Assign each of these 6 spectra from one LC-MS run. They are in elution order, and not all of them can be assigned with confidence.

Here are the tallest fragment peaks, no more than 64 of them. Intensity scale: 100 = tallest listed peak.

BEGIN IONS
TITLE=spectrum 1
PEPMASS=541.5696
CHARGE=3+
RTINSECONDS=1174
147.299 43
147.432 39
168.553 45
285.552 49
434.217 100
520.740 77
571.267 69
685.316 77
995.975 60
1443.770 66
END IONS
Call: EDHTTPEQNHVC(+57.02)R (probable)
Ions assigned: 434.217 = y3 | 571.267 = y4 | 685.316 = y5

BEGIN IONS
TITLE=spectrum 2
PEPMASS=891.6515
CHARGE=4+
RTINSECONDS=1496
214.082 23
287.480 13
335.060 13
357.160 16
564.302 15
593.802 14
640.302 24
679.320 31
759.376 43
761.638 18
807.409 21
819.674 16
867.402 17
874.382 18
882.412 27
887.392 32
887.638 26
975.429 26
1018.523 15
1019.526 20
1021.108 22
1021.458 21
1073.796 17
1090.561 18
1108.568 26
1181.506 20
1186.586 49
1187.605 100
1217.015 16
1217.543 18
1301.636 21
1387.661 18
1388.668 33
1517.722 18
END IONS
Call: GSSLSAHGPEAHATETHC(+57.02)HETEESTIKDSTTQK (probable)
Ions assigned: 214.082 = b3-H2O | 640.302 = b7 | 679.320 = y6 | 807.409 = y7 | 867.402 = y15 2+ | 887.392 = prec-NH3 4+ | 887.638 = prec-NH3 4+ iso1 | 975.429 = y26 3+ | 1021.108 = y27 3+ | 1073.796 = y29 3+ | 1090.561 = y10-H2O | 1108.568 = y10 | 1181.506 = y20 2+ | 1217.015 = y21 2+

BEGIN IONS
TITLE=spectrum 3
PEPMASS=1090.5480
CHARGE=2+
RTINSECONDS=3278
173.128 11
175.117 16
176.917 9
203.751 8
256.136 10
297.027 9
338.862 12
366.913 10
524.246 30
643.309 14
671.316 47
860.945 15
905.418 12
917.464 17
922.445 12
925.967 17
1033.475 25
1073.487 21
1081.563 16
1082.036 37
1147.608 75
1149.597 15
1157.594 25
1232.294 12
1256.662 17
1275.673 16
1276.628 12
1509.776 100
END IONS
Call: TVEHGFPHQPSALGYSPSLR (probable)
Ions assigned: 173.128 = a2 | 175.117 = y1 | 524.246 = b5 | 671.316 = b6 | 905.418 = b8 | 917.464 = y17-NH3 2+ | 925.967 = y17 2+ | 1033.475 = b9 | 1081.563 = prec-H2O 2+ | 1082.036 = prec-NH3 2+ | 1147.608 = y11 | 1275.673 = y12 | 1509.776 = y14

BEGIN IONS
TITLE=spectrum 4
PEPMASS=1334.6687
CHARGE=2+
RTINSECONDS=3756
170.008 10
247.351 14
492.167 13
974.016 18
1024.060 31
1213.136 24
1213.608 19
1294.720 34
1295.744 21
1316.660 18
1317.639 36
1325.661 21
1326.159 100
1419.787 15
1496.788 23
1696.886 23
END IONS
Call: QDTYDVHLSLSDHGNKEQLTVIR (possible)
Ions assigned: 974.016 = y17 2+ | 1213.136 = y21 2+ | 1294.720 = y11 | 1325.661 = prec-H2O 2+ | 1326.159 = prec-NH3 2+ | 1496.788 = y13 | 1696.886 = y15

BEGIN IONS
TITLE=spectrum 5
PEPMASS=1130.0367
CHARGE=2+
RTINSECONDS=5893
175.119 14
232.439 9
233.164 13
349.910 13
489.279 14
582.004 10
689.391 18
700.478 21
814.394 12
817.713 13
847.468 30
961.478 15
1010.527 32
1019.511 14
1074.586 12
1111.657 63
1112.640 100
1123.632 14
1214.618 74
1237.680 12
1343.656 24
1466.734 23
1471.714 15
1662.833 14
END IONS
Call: QDGTLC(+57.02)LQEPGVFPQEVADR (probable)
Ions assigned: 175.119 = y1 | 814.394 = y7 | 961.478 = y8 | 1214.618 = y11 | 1343.656 = y12 | 1471.714 = y13
Likely interfering peptide: FIEAGQFNDNLYGTSIQSVR, charge 2, m/z 1130.05; its peaks: 489.279 = y4 | 689.391 = y6 | 847.468 = y8 | 1010.527 = y9

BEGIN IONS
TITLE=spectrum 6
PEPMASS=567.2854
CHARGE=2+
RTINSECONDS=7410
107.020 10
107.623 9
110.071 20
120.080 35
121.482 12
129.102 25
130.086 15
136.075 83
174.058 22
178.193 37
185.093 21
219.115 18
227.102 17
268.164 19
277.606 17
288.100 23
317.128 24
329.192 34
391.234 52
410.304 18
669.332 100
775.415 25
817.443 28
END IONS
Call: (+42.01)-MNALDGVPFK (probable)
Ions assigned: 120.080 = F immonium | 129.102 = y1-H2O | 130.086 = y1-NH3 | 174.058 = b1 | 288.100 = b2 | 391.234 = y3

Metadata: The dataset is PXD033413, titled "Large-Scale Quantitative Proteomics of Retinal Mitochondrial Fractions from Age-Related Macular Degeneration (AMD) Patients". Sample source (organism): Homo sapiens. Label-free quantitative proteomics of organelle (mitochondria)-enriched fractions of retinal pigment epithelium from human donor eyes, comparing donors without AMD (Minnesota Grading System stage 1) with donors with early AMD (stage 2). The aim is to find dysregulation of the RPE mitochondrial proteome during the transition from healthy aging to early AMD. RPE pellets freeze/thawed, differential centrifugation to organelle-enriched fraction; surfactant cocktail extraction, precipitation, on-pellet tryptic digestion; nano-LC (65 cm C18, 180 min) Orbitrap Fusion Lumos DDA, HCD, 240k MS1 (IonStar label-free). Recorded for this sample: material: retinal pigment epithelium, organelle-enriched fraction; clinical group: early AMD (Minnesota Grading System stage 2). Enzyme used for proteolysis: trypsin. Instrument of acquisition: Orbitrap Fusion Lumos.